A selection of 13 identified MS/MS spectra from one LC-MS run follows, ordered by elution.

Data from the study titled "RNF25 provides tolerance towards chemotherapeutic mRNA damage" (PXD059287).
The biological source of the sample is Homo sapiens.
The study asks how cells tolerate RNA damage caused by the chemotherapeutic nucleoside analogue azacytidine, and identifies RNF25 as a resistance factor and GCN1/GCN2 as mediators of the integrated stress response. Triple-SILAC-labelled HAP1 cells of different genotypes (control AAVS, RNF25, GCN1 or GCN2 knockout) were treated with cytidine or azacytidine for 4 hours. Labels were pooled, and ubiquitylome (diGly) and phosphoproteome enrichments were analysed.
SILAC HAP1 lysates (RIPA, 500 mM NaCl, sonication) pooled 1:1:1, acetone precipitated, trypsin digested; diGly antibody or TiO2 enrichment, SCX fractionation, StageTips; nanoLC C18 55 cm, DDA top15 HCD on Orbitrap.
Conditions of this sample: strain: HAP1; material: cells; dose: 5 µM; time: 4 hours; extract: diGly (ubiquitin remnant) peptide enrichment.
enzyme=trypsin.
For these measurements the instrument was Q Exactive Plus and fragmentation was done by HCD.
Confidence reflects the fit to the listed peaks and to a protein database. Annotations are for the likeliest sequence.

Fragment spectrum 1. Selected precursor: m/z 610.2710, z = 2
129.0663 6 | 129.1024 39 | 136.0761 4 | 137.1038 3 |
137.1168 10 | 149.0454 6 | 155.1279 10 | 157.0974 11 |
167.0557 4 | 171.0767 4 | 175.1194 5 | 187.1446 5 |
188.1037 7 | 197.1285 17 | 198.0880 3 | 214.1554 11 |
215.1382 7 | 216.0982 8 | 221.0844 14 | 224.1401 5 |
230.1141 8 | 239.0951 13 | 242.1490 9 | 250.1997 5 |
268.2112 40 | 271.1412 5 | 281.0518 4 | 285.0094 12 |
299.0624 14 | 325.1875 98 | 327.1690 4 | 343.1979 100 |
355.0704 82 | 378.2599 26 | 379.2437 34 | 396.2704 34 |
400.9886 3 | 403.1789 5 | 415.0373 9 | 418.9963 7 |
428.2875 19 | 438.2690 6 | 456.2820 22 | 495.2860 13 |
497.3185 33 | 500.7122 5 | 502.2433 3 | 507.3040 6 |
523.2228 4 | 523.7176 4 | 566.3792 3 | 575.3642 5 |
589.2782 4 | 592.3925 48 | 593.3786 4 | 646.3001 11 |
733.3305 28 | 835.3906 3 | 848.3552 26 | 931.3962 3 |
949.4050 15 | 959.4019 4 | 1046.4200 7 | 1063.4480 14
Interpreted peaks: 175.12 -> y1 | 403.18 -> y2 | 502.24 -> y3 | 589.28 -> y4 | 646.30 -> y5 | 733.33 -> y6 | 848.36 -> y7 | 949.41 -> y8 | 1063.45 -> y9 | 157.10 -> b2 | 271.14 -> b3 | 931.40 -> y8-H2O | 1046.42 -> y9-NH3 | 523.22 -> y9-H2O++ | 523.72 -> y9-NH3++ | 129.10 -> a2
Suggested sequence: GVNTDSGSVC[+125.0477]R (0.90)
Species: Homo sapiens

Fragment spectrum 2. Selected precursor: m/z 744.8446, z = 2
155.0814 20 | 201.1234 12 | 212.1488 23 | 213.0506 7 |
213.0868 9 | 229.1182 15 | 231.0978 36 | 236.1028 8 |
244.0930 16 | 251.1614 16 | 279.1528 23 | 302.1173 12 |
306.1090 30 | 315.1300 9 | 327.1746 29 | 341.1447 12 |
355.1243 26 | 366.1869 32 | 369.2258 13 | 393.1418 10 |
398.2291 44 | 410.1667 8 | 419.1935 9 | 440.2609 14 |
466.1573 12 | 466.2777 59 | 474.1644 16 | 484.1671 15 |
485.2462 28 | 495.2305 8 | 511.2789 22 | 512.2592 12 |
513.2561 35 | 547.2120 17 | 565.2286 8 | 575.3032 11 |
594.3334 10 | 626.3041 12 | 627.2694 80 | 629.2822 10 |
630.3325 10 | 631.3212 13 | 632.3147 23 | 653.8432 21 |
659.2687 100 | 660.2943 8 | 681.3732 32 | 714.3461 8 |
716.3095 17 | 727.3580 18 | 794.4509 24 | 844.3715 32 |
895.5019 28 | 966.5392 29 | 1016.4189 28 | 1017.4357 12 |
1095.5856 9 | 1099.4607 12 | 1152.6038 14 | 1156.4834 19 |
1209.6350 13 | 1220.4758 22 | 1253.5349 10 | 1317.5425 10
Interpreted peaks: 231.10 -> y2 | 229.12 -> b2 | 714.35 -> b5 | 213.09 -> y2-H2O | 201.12 -> a2
Suggested sequence: LDENK[+114.0429]GGTESLDP (0.90)
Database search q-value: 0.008
Species: Homo sapiens
Stretches of unproven order: L1-D2, E3-K5, G6-L11, D12-P13

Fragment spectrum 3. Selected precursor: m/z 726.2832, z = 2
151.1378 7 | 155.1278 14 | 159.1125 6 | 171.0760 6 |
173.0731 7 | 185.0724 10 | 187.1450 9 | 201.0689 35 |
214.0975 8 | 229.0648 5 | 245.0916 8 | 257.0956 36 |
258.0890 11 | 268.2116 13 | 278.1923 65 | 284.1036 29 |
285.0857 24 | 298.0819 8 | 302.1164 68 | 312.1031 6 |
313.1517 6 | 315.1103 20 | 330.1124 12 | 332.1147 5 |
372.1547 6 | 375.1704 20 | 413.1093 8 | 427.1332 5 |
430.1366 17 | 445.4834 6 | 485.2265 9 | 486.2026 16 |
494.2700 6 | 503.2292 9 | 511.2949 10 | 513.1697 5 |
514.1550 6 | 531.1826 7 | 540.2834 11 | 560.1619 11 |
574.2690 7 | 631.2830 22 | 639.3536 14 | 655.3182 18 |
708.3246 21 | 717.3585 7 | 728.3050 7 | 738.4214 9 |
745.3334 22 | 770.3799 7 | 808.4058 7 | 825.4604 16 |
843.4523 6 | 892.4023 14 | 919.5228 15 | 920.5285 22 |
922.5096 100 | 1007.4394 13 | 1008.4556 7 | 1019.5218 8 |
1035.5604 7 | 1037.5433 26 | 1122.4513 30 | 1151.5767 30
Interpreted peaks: 375.17 -> y2 | 503.23 -> y3 | 574.27 -> y4 | 631.28 -> y5 | 745.33 -> y6 | 892.40 -> y7 | 1007.44 -> y8 | 1122.45 -> y9 | 330.11 -> b2 | 560.16 -> b4 | 486.20 -> y3-NH3 | 728.31 -> y6-NH3 | 312.10 -> b2-H2O | 427.13 -> b3-H2O | 201.07 -> a1 | 302.12 -> a2
Suggested sequence: C[+125.0477]TDDFNGAQC[+125.0477]K (0.90)
Species: Homo sapiens

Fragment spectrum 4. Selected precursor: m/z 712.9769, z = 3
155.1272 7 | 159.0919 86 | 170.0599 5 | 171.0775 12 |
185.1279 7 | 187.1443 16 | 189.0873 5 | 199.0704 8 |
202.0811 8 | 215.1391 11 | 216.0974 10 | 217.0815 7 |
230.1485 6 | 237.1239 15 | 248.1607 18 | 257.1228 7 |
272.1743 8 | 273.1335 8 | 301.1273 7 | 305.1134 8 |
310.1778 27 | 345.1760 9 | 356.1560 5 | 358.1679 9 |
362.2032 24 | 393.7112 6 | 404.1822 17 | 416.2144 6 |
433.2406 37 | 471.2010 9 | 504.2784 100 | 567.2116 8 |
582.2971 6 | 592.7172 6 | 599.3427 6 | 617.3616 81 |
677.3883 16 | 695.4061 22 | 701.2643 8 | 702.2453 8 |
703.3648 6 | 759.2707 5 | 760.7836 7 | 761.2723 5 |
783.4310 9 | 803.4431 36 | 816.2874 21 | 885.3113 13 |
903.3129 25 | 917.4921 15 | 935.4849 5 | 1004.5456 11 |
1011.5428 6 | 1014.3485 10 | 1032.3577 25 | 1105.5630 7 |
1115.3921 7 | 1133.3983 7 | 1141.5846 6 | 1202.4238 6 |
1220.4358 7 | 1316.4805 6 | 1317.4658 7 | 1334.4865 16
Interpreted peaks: 248.16 -> y2 | 362.20 -> y3 | 433.24 -> y4 | 504.28 -> y5 | 617.36 -> y6 | 803.44 -> y7 | 917.49 -> y8 | 1105.56 -> y10 | 471.20 -> b2 | 701.26 -> b4 | 816.29 -> b5 | 903.31 -> b6 | 1032.36 -> b7 | 1133.40 -> b8 | 567.21 -> b8++ | 1220.44 -> b9 | 1334.49 -> b10 | 760.78 -> b11++ | 230.15 -> y2-H2O | 345.18 -> y3-NH3 | 416.21 -> y4-NH3 | 393.71 -> y7-NH3++ | 885.31 -> b6-H2O | 1014.35 -> b7-H2O | 1115.39 -> b8-H2O | 1202.42 -> b9-H2O | 1316.48 -> b10-H2O | 1317.47 -> b10-NH3 | 171.08 -> internal TS-H2O | 185.13 -> internal IA | 189.09 -> internal TS | 199.07 -> internal SE-H2O | 202.08 -> internal SN | 216.10 -> internal NT | 217.08 -> internal SE | 257.12 -> internal AAN | 273.13 -> internal NW-CO | 301.13 -> internal NW | 159.09 -> imm(W)
Suggested sequence: K[+114.0429]C[+125.0477]DDDSETSNWIAANTK (0.90)
Species: Homo sapiens

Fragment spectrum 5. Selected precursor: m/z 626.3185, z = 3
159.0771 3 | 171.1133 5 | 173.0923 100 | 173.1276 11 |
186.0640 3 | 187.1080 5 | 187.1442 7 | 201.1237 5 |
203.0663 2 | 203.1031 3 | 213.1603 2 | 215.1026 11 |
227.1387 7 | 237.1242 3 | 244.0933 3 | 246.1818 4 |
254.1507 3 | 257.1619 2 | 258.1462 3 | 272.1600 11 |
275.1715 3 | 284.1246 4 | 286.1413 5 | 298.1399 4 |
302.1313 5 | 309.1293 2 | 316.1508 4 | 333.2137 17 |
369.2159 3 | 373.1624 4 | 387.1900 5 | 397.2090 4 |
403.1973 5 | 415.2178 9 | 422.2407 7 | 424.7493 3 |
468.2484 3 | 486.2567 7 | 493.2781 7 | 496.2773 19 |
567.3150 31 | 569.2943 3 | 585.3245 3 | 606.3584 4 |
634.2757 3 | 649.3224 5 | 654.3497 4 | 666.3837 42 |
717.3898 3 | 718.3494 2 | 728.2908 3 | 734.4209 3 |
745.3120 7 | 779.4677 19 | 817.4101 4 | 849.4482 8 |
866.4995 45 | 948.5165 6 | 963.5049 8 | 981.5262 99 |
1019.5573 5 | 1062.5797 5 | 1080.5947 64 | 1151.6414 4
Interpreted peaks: 275.17 -> y2 | 422.24 -> y3 | 493.28 -> y4 | 606.36 -> y5 | 734.42 -> y6 | 849.45 -> y7 | 948.52 -> y8 | 1019.56 -> y9 | 159.08 -> b2 | 745.31 -> b7 | 257.16 -> y2-H2O | 258.15 -> y2-NH3 | 717.39 -> y6-NH3 | 728.29 -> b7-NH3
Suggested sequence: TGESQNQLAVDQIAFQK (0.90)
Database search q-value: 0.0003
Species: Homo sapiens
Stretches of unproven order: T1-G2, E3-Q7, Q16-K17
Likely interfering peptide: TAVDSLVAYSVK/2 at m/z 626.84, with 173.09 -> b2 | 246.18 -> y2 | 272.16 -> b3 | 333.21 -> y3 | 387.19 -> b4 | 496.28 -> y4 | 567.32 -> y5 | 666.38 -> y6 | 779.47 -> y7 | 866.50 -> y8 | 981.53 -> y9 | 1080.59 -> y10

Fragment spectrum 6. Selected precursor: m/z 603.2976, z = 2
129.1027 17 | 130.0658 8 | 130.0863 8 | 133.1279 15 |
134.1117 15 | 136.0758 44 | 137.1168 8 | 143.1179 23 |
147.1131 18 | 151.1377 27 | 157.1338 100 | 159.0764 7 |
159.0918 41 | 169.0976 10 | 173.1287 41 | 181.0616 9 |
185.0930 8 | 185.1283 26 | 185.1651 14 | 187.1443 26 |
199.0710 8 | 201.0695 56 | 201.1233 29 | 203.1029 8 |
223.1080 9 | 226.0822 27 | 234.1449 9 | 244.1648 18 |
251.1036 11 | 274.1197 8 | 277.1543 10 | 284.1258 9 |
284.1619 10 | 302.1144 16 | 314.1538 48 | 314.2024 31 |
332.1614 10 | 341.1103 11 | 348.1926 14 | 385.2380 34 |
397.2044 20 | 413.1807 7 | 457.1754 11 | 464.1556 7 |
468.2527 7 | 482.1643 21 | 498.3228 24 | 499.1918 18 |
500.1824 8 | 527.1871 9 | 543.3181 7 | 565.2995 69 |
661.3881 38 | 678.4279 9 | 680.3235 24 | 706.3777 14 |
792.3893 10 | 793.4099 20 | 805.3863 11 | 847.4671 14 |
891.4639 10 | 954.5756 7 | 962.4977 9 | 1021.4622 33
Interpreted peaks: 147.11 -> y1 | 234.14 -> y2 | 397.20 -> y3 | 468.25 -> y4 | 565.30 -> y5 | 680.32 -> y6 | 793.41 -> y7 | 1021.46 -> y8 | 185.13 -> b2 | 413.18 -> b3 | 129.10 -> y1-H2O | 130.09 -> y1-NH3 | 157.13 -> a2 | 284.13 -> internal DPA | 332.16 -> internal PAY | 457.18 -> internal C[+125.0477]ID | 136.08 -> imm(Y)
Suggested sequence: AIC[+125.0477]IDPAYSK (0.90)
Species: Homo sapiens

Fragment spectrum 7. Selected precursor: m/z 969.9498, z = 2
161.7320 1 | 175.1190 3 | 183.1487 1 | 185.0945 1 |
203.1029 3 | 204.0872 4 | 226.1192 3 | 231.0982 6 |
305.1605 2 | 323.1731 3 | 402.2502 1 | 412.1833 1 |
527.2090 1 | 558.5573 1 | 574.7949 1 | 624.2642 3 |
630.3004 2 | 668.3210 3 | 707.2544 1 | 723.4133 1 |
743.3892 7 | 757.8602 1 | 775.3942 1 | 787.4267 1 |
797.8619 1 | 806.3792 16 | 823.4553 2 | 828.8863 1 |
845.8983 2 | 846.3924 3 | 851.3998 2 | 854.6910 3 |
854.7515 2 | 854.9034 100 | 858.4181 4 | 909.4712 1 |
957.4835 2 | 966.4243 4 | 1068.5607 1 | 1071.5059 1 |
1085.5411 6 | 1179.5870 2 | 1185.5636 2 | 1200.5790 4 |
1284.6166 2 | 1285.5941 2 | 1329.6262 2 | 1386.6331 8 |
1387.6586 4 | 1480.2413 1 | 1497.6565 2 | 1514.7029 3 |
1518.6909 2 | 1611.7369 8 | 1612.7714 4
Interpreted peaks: 175.12 -> y1 | 402.25 -> y3 | 630.30 -> y4 | 743.39 -> y5 | 858.42 -> y6 | 957.48 -> y7 | 1085.54 -> y8 | 1200.58 -> y9 | 1329.63 -> y10 | 1386.63 -> y11 | 1514.70 -> y12 | 757.86 -> y12++ | 1611.74 -> y13 | 806.38 -> y13++ | 854.90 -> y14++ | 231.10 -> b2 | 1497.66 -> y12-NH3 | 797.86 -> y13-NH3++ | 845.90 -> y14-H2O++ | 846.39 -> y14-NH3++ | 203.10 -> a2 | 226.12 -> internal PQ | 323.17 -> internal PPQ | 412.18 -> internal PQGE | 527.21 -> internal PQGED | 624.26 -> internal PPQGED
Suggested sequence: TEPPQGEDQVDIC[+125.0477]NLR (0.90)
Species: Homo sapiens

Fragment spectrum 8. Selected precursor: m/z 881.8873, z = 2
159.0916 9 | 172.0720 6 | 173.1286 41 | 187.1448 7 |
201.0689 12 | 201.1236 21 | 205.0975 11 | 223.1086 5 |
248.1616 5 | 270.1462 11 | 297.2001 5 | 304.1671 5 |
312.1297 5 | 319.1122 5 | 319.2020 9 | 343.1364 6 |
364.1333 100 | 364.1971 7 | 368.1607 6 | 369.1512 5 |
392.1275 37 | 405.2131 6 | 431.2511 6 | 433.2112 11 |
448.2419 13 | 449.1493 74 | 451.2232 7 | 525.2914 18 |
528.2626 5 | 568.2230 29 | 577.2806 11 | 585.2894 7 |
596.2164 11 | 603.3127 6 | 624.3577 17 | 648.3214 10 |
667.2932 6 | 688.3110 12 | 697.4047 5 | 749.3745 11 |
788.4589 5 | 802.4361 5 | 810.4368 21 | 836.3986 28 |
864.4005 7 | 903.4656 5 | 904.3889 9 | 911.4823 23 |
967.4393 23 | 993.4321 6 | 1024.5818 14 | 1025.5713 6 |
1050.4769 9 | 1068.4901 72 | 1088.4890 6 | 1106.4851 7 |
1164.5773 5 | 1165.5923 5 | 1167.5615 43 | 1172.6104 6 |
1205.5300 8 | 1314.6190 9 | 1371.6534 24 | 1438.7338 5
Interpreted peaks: 248.16 -> y2 | 319.20 -> y3 | 448.24 -> y4 | 577.28 -> y5 | 648.32 -> y6 | 749.37 -> y7 | 836.40 -> y8 | 967.44 -> y9 | 1068.49 -> y10 | 1167.56 -> y11 | 1314.62 -> y12 | 1371.65 -> y13 | 392.13 -> b2 | 449.15 -> b3 | 596.22 -> b4 | 1050.48 -> y10-H2O | 201.07 -> a1 | 364.13 -> a2 | 568.22 -> a4 | 173.13 -> internal VT-CO | 201.12 -> internal VT | 205.10 -> internal GF | 304.17 -> internal GFV | 368.16 -> internal YGF | 405.21 -> internal GFVT
Suggested sequence: C[+125.0477]YGFVTMSTAEEATK (0.90)
Species: Homo sapiens

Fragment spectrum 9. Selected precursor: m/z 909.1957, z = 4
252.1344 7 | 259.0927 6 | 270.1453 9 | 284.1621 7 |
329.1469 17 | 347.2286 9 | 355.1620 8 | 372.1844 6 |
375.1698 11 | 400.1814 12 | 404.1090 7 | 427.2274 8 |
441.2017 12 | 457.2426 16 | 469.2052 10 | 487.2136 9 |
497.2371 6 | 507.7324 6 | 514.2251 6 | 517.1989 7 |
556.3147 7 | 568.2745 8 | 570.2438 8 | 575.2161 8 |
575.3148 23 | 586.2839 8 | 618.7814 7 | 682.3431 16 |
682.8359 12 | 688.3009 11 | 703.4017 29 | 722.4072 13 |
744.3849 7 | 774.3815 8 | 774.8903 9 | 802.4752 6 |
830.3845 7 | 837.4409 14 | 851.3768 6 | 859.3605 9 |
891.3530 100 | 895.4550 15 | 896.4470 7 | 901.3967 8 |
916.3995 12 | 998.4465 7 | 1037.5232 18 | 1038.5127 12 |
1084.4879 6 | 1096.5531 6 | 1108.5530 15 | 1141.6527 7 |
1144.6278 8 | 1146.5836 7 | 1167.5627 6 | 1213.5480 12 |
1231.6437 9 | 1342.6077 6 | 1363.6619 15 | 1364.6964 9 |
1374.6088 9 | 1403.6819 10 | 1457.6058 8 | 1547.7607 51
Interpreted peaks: 347.23 -> y3 | 722.41 -> y6 | 837.44 -> y7 | 1037.52 -> y9 | 1108.55 -> y10 | 1363.66 -> y13 | 682.34 -> y13++ | 1547.76 -> y15 | 774.38 -> y15++ | 895.46 -> y16++ | 329.15 -> b3 | 400.18 -> b4 | 487.21 -> b5 | 586.28 -> b6 | 916.40 -> b9 | 1084.49 -> b11 | 469.21 -> b5-H2O | 568.27 -> b6-H2O | 252.13 -> internal PAT-H2O | 270.15 -> internal PAT | 427.23 -> internal K[+114.0429]PS | 457.24 -> internal DVK[+114.0429] | 774.89 -> y15++ 13C
Suggested sequence: VNDASVNTDPATSASTVDVK[+114.0429]PSPSAAEADFDIVTK (0.90)
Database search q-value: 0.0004
Species: Homo sapiens
Stretches of unproven order: V1-D3, N7-D9, P10-A11, T12-V19, P21-S22, P23-A25, E27-A28, F30-I32, V33-K35

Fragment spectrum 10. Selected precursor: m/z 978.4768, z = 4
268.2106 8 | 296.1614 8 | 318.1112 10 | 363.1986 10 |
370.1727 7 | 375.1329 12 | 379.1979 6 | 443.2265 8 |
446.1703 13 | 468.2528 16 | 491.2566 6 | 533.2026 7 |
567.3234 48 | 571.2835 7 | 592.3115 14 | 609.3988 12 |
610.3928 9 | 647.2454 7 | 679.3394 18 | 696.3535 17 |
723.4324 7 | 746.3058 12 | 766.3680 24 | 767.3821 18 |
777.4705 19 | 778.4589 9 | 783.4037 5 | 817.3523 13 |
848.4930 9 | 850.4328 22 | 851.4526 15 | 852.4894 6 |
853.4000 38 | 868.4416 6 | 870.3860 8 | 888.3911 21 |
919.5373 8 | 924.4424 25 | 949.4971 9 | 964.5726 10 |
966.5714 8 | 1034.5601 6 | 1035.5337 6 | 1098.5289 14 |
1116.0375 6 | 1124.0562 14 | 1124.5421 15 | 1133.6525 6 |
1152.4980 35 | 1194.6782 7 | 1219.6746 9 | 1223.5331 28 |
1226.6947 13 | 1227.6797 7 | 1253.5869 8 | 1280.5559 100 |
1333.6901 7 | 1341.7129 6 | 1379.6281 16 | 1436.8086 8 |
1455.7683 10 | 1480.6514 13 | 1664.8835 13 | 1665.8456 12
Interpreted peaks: 363.20 -> y3 | 491.26 -> y4 | 592.31 -> y5 | 679.34 -> y6 | 766.37 -> y7 | 853.40 -> y8 | 924.44 -> y9 | 1152.50 -> y10 | 1223.53 -> y11 | 1280.56 -> y12 | 1379.63 -> y13 | 1480.65 -> y14 | 318.11 -> b3 | 375.13 -> b4 | 446.17 -> b5 | 533.20 -> b6 | 647.25 -> b8 | 746.31 -> b9 | 817.35 -> b10 | 888.39 -> b11 | 1098.53 -> b13 | 870.39 -> b11-H2O | 296.16 -> internal PPT | 567.32 -> internal PQK[+114.0429]V
Suggested sequence: DMAGASGGVAAPLPQK[+114.0429]VPPTTAVEATVGAC[+125.0477]ASSSTQSTR (0.90)
Species: Homo sapiens

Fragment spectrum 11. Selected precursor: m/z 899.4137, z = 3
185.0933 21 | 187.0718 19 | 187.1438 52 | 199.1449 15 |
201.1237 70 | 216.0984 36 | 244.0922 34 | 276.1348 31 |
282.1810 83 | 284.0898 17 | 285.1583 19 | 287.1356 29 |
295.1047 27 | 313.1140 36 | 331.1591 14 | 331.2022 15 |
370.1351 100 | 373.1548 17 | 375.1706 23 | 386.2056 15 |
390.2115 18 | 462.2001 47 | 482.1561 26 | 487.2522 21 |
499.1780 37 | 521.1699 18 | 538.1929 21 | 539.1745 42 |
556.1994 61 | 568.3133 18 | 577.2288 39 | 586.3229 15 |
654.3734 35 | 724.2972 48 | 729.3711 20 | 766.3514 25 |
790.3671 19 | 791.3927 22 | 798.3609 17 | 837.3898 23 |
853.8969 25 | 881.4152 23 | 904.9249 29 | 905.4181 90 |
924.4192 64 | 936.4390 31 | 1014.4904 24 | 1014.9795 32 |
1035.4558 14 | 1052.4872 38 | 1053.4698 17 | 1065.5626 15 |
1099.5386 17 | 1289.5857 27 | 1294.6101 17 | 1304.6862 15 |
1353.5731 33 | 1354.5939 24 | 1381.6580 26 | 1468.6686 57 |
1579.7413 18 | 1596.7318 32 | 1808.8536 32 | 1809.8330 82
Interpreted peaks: 375.17 -> y2 | 462.20 -> y3 | 577.23 -> y4 | 724.30 -> y5 | 837.39 -> y6 | 924.42 -> y7 | 1052.49 -> y8 | 1294.61 -> y9 | 1381.66 -> y10 | 1468.67 -> y11 | 1596.73 -> y12 | 936.44 -> y14++ | 1014.49 -> y16++ | 1099.54 -> y18++ | 313.11 -> b3 | 370.14 -> b4 | 499.18 -> b5 | 556.20 -> b6 | 1035.46 -> y8-NH3 | 790.37 -> y12-NH3++ | 853.90 -> y13-H2O++ | 295.10 -> b3-H2O | 482.16 -> b5-NH3 | 538.19 -> b6-H2O | 539.17 -> b6-NH3 | 187.07 -> internal GE | 201.12 -> internal SL | 216.10 -> internal QS | 244.09 -> internal GEG | 276.13 -> internal FQ
Suggested sequence: [-17.0265]-QSNGEGIGVFQQSSK[+114.0429]QSLFDSC[+125.0477]K (0.90)
Species: Homo sapiens

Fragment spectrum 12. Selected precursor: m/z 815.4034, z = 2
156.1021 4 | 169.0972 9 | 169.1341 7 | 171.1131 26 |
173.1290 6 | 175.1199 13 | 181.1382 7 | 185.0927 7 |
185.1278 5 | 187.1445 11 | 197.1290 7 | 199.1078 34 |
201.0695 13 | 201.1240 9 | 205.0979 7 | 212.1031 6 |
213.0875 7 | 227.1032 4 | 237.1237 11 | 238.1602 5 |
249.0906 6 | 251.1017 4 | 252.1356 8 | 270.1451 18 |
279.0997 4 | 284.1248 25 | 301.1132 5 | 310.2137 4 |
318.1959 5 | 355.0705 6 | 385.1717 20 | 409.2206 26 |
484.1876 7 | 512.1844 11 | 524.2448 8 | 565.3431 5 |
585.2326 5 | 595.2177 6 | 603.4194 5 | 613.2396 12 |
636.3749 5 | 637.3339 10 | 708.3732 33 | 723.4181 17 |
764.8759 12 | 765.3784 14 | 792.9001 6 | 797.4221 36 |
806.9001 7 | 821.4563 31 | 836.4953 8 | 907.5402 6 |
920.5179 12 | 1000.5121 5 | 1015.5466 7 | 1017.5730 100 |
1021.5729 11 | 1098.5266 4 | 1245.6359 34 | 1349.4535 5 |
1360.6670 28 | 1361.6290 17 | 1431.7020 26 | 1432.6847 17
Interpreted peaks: 175.12 -> y1 | 409.22 -> y3 | 524.24 -> y4 | 637.33 -> y5 | 708.37 -> y6 | 821.46 -> y7 | 920.52 -> y8 | 1017.57 -> y9 | 1245.64 -> y10 | 1360.67 -> y11 | 1431.70 -> y12 | 764.88 -> y13++ | 199.11 -> b2 | 270.15 -> b3 | 385.17 -> b4 | 613.24 -> b5 | 252.14 -> b3-H2O | 595.22 -> b5-H2O | 171.11 -> a2 | 585.23 -> a5 | 806.90 -> prec-NH3++ | 169.10 -> internal PA | 169.13 -> internal PV-CO | 185.13 -> internal IA | 197.13 -> internal PV | 284.12 -> internal PAD | 310.21 -> internal PVI | 512.18 -> internal PADC[+125.0477] | 765.38 -> y13++ 13C
Suggested sequence: TPADC[+125.0477]PVIAIDSFR (0.90)
Species: Homo sapiens

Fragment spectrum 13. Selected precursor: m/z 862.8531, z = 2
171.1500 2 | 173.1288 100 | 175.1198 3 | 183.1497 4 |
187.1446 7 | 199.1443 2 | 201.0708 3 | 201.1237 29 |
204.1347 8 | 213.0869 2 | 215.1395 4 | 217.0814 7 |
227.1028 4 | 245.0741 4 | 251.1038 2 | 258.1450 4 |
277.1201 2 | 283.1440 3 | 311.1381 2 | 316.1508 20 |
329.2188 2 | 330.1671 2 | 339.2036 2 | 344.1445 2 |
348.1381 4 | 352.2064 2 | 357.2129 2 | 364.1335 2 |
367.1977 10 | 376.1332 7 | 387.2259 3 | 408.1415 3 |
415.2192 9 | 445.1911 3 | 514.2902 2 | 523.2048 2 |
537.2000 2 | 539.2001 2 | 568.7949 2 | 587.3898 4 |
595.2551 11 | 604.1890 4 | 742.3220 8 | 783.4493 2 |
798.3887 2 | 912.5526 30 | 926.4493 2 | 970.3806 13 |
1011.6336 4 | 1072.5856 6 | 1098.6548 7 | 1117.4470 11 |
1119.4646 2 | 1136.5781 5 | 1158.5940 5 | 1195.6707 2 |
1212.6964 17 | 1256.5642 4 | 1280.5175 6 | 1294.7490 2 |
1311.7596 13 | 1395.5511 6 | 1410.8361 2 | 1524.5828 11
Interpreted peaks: 204.13 -> y2 | 367.20 -> y3 | 595.26 -> y4 | 742.32 -> y5 | 970.38 -> y6 | 1117.45 -> y7 | 1280.52 -> y8 | 1395.55 -> y9 | 1524.58 -> y10 | 201.12 -> b2 | 330.17 -> b3 | 445.19 -> b4 | 173.13 -> a2 | 283.14 -> internal YF-CO | 311.14 -> internal YF | 344.14 -> internal VED | 348.14 -> internal FC[+125.0477]-CO | 376.13 -> internal FC[+125.0477] | 408.14 -> internal EDY | 523.20 -> internal FC[+125.0477]F | 539.20 -> internal YFC[+125.0477] | 604.19 -> internal C[+125.0477]FC[+125.0477]
Suggested sequence: TVEDYFC[+125.0477]FC[+125.0477]YGK (0.90)
Species: Homo sapiens